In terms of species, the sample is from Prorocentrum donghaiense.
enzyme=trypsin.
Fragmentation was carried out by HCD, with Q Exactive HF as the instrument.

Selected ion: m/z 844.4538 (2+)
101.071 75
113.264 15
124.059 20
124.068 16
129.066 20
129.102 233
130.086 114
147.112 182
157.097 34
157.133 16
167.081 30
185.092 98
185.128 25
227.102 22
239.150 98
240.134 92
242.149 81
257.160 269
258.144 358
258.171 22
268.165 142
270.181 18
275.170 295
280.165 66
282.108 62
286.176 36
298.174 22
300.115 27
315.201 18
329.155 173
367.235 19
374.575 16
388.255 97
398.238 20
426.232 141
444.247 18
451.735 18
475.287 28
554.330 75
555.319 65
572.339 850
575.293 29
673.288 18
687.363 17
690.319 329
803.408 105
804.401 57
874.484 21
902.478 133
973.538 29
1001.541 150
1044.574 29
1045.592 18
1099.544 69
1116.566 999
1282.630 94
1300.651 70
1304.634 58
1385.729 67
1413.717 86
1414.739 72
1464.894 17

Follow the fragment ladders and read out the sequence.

With a charge of 2+, the precursor at m/z 844.4538 amounts to 1686.893 Da as a neutral molecule.

y ladder from the C-terminus, baseline water + proton = 19.018:
y1 147.112: +128.094 = K
y2 275.170: +128.058 = Q
y3 388.255: +113.085 = L/I
y4 475.287: +87.032 = S
y5 572.339: +97.052 = P
y6 687.363: +115.024 = D
From the last y ion to the whole peptide (MH+): 1000.54 = a gap that this step does not resolve

Reading from the N-terminal end, the b series starts at a proton (1.007):
b 329.155: +328.148 = a gap that this step does not resolve
b 575.293: +246.138 = maybe F + V; order not shown
b 690.319: +115.026 = D
b 803.408: +113.089 = L/I
b 902.478: +99.070 = V
b 1001.541: +99.063 = V
b 1116.566: +115.025 = D
b 1300.651: +184.085 = maybe P + S; order not shown
Last b ion to MH+ minus water: 369.24 = a gap that this step does not resolve

These steps get as far as (328.148 Da)(246.138 Da)DLVVDPSLQK, leaving the gaps open. Any L could be I.

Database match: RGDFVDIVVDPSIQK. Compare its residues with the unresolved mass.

- RGD: calculated 328.150, observed 328.148
- FV: calculated 246.137, observed 246.138
The peptide's calculated mass is 1686.894 Da.

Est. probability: 99%
Peak identities: 147.112 y_1, 275.170 y_2, 388.255 y_3, 475.287 y_4, 572.339 y_5, 687.363 y_6, 329.155 b_3, 575.293 b_5, 690.319 b_6, 803.408 b_7, 902.478 b_8, 451.735 b_8++, 1001.541 b_9, 1116.566 b_10, 1300.651 b_12, 129.102 y_1-H2O, 130.086 y_1-NH3, 257.160 y_2-H2O, 258.144 y_2-NH3, 554.330 y_5-H2O, 555.319 y_5-NH3, 673.288 b_6-NH3, 1099.544 b_10-NH3, 1282.630 b_12-H2O, 973.538 a_9, 157.097 PS-CO internal, 167.081 PS-H2O internal, 185.092 PS internal, 242.149 IQ internal, 280.165 PSI-H2O internal, 298.174 PSI internal, 426.232 PSIQ internal, 101.071 Imm-Q